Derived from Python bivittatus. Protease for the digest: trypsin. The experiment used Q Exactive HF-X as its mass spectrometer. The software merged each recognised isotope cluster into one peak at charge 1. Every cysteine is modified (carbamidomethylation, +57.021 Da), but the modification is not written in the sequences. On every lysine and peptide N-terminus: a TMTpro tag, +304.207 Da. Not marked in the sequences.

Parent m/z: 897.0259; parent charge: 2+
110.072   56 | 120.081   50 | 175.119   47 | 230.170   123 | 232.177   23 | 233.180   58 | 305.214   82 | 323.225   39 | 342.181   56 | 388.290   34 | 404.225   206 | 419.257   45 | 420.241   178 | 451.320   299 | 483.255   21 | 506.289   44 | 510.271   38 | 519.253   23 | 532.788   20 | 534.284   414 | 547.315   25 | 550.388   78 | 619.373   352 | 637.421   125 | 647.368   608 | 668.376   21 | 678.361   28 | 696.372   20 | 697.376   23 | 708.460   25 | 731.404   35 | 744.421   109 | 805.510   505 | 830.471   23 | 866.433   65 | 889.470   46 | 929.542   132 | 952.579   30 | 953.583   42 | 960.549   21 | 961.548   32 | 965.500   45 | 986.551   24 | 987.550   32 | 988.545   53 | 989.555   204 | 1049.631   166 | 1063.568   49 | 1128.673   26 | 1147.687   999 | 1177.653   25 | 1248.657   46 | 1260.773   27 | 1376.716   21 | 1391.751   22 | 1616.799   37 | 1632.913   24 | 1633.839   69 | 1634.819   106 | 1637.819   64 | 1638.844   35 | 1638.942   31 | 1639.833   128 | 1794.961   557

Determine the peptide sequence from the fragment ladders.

Neutral mass 1792.037 Da (precursor m/z 897.0259, 2+).

y series, read from the C-terminus, starting from water plus a proton (19.018):
y1 451.320: +432.302 = K(+304.21)
y2 550.388: +99.068 = V
y3 637.421: +87.033 = S
y4 708.460: +71.039 = A
y5 805.510: +97.050 = P
y6 952.579: +147.069 = F
y7 1049.631: +97.052 = P
Step from the final y ion to the whole peptide (MH+): 743.41 = residues left unassigned

b ions read from the N-terminal end; the starting point is a proton (1.007):
b1 420.241: +419.234 = D with the terminal +304.21
b2 534.284: +114.043 = N
b3 647.368: +113.084 = L/I
b4 744.421: +97.053 = P
b6 988.545: +244.124 = possibly F + P, or L/I + M (order not shown)

DNLPPFPASVK is the matched peptide, and its calculated mass is 1792.038 Da. Caveat: nothing in these steps tells L from I.

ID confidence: 0.99
Assignments: 120.081 immonium F | 305.214 whole tag | 342.181 PPF internal | 420.241 b1 | 451.320 y1 | 506.289 a2 | 510.271 PPFPA internal | 534.284 b2 | 550.388 y2 | 619.373 a3 | 637.421 y3 | 647.368 b3 | 708.460 y4 | 744.421 b4 | 805.510 y5 | 952.579 y6 | 960.549 a6 | 988.545 b6 | 1049.631 y7 | 1128.673 y8-H2O